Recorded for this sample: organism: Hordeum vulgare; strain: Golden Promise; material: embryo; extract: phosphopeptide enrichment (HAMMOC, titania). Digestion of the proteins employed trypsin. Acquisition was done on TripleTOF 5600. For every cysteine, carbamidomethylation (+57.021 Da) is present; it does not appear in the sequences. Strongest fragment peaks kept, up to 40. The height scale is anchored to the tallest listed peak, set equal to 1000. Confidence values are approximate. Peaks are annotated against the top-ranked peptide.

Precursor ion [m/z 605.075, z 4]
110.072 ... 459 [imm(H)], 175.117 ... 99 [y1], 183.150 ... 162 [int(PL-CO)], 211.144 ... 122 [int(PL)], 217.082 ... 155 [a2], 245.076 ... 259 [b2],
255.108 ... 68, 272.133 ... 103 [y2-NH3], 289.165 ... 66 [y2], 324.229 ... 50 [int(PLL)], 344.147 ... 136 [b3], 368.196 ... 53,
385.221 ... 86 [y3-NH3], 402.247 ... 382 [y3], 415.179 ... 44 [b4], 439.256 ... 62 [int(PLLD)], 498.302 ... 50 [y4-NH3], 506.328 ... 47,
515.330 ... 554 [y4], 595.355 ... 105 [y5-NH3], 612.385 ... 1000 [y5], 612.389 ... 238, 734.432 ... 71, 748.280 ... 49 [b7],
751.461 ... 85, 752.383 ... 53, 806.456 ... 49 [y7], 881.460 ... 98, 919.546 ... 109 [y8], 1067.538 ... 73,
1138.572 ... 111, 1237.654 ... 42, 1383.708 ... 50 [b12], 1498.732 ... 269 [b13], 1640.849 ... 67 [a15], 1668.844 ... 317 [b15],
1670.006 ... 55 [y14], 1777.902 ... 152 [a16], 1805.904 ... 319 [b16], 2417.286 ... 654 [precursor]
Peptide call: DEVASMDRRPLLDLGHPLLNR [99%]
Modifications: none
Molecular formula: C103H173N33O32S
Monoisotopic mass: 2416.2645 Da
Measured neutral mass: 2416.271 Da
Order not fixed by the main ion series: D1-E2, S5-D7, R8-L12